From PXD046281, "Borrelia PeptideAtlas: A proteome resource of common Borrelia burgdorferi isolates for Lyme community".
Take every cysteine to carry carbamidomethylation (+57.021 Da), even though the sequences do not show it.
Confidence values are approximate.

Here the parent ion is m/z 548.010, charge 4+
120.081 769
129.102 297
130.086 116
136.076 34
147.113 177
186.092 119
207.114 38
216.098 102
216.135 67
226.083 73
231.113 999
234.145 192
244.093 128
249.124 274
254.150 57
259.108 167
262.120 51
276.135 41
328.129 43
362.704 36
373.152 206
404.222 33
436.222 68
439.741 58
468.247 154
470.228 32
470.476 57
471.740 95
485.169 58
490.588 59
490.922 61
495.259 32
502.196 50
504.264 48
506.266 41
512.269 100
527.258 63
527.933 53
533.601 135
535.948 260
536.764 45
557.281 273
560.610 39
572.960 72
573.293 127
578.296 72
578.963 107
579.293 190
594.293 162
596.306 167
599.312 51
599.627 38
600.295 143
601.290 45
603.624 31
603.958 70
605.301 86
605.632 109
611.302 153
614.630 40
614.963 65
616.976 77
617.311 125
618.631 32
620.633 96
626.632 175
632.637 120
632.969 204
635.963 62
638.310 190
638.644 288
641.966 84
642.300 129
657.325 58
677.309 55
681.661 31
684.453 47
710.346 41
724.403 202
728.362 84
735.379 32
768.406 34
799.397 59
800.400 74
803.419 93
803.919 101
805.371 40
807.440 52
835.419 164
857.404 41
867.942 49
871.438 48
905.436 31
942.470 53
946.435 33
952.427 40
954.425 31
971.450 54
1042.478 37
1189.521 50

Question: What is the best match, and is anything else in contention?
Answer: EFNEAERLEEAM(+15.99)KQSFSK
Confidence in the match: 99%
Alternative assignments: none in contention

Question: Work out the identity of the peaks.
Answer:
Imm-F	120.08
y1-H2O	129.10
y16+++ 13C	638.64
a2	249.12
y14+++	557.28
b3-H2O	373.15
y6	724.40
y2	234.15
y16+++	638.31
y1	147.11
b2-H2O	259.11
y5	596.31
y14++	835.42
y4	468.25
y15+++	600.30
y13+++	533.60
NE internal	244.09
y1-NH3	130.09
QS internal	216.10
y14-CH4SO++ 13C	803.92
y8++	471.74
y14-CH4SO++	803.42
NE-H2O internal	226.08
y5-H2O	578.30
y7++	436.22
y2-H2O	216.14
y9-H2O++	527.26
y12+++ 13C	490.92
y12+++	490.59
y8-CH4SO++	439.74
y11++	657.33
y8	942.47
y7-CH4SO	807.44
FN internal	262.12
b4-H2O	502.20
y7	871.44
M(+15.99)K internal	276.14
y6++	362.70
y7-CH4SO++	404.22
y12++	735.38

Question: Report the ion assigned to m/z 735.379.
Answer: The ion at m/z 735.379 is y12++, corresponding to the last 12 residues (RLEEAMKQSFSK), charge 2+.

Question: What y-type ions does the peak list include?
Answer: y1, y2, y4, y5, y6, y7, y8, y11, y12, y13, y14, y15 and y16.